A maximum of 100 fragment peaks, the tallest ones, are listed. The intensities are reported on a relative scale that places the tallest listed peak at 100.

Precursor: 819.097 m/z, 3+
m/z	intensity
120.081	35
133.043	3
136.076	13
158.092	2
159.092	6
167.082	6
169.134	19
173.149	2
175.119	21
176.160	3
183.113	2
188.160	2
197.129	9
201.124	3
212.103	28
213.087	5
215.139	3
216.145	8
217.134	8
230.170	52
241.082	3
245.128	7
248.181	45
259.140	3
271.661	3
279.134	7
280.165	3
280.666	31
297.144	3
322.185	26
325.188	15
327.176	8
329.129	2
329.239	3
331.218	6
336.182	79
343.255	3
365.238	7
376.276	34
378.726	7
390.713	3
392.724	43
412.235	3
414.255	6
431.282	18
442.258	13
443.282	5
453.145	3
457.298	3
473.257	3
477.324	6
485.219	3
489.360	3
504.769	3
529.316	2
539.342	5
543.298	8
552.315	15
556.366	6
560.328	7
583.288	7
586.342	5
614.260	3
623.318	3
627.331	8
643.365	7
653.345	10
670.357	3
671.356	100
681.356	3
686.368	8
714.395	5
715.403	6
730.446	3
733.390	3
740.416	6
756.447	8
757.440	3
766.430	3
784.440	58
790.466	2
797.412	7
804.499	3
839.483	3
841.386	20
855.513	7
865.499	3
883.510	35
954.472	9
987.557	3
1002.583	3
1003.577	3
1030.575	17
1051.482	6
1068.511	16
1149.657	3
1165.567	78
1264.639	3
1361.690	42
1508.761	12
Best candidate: (tmt)-TM(ox)EQIVFPVPNIC(cam)EYLTR
Conf.: probable, 90%
Mods: a TMT 6/10/11-plex tag on the N-terminus, oxidation on M2 and carbamidomethylation on C13 | Formula: C107[13C]4H176N25[15N]O32S2 | Calculated monoisotopic mass: 2454.2490 Da | Explained intensity: 49% | Bonds covered: 11 of 17 | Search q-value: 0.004 | Source protein: Inositol 1,4,5-trisphosphate-gated calcium channel ITPR2 (ITPR2, Q14571) | Residues: 2157-2174 | Stretches of unproven order: M2-V6, Y15-T17
Assignments: y1+ +R = 175.119, y4+ +YLT = 552.315, y5+ +E = 681.356, y6+ +C(cam) = 841.386, y7+ +I = 954.472, y8+ +N = 1068.511, y9+ +P = 1165.567, y9++ = 583.288, y10+ +V = 1264.639, y11+ +P = 1361.690, y12+ +F = 1508.761, b1+ +(tmt)-T = 331.218, y1-NH3+ = 158.092, y2-NH3+ = 259.140, y8-NH3+ = 1051.482, b2-CH4SO+ = 414.255, b3-CH4SO+ = 543.298, b4-CH4SO+ = 671.356, b5-CH4SO+ = 784.440, b6-CH4SO+ = 883.510, b7-CH4SO+ = 1030.575, internal PNI = 325.188, internal C(cam)EY = 453.145, internal PNIC(cam) = 485.219, internal PNIC(cam)E = 614.260, immonium F = 120.081, immonium C(cam) = 133.043, immonium Y = 136.076, whole tag = 230.170

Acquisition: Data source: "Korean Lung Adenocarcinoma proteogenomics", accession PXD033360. Species sampled: Homo sapiens. Experimental condition: material: lung tissue; clinical group: never-smoker lung adenocarcinoma without EGFR or ALK alteration; extract: tryptic peptides, high-pH reversed-phase fraction, global proteome; fraction: 10. Proteins were subjected to digestion with trypsin. Instrument: Q Exactive, HCD.